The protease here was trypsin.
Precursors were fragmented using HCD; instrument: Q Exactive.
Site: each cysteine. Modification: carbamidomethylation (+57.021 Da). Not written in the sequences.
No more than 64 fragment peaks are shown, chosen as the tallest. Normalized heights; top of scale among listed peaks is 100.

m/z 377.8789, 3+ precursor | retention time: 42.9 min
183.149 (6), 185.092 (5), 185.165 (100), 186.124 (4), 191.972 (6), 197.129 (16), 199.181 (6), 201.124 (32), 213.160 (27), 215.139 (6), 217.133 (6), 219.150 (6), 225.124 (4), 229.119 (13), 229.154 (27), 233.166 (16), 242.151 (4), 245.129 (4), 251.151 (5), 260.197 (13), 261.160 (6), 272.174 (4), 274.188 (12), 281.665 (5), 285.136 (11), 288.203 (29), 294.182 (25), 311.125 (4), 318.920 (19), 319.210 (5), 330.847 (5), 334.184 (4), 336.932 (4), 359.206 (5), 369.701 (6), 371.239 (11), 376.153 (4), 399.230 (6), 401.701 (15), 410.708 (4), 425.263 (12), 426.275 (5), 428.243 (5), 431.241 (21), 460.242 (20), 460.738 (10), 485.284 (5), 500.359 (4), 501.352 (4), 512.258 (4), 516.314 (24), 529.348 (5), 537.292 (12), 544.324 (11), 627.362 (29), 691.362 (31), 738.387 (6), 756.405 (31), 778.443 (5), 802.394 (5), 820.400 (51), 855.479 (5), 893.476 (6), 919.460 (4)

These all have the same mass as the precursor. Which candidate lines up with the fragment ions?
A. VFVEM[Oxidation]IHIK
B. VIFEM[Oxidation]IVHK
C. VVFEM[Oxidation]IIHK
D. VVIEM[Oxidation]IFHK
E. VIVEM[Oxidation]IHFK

E, which is VIVEM[Oxidation]IHFK. Match counts for b and y ions: 1 for A, 3 for B, 0 for C, 5 for D and 8 for E.

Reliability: near certain
Peak identities:
a_2	185.17
b_2	213.16
y_2	294.18
VEM[Oxidation] internal	376.15
y_6-H2O 2+	401.70
y_6 2+	410.71
y_7-CH4SO 2+	428.24
y_3	431.24
y_7 2+	460.24
y_4	544.32
y_5-CH4SO	627.36
y_5	691.36
y_6-CH4SO	756.41
y_6-H2O	802.39
y_6	820.40
y_7-CH4SO	855.48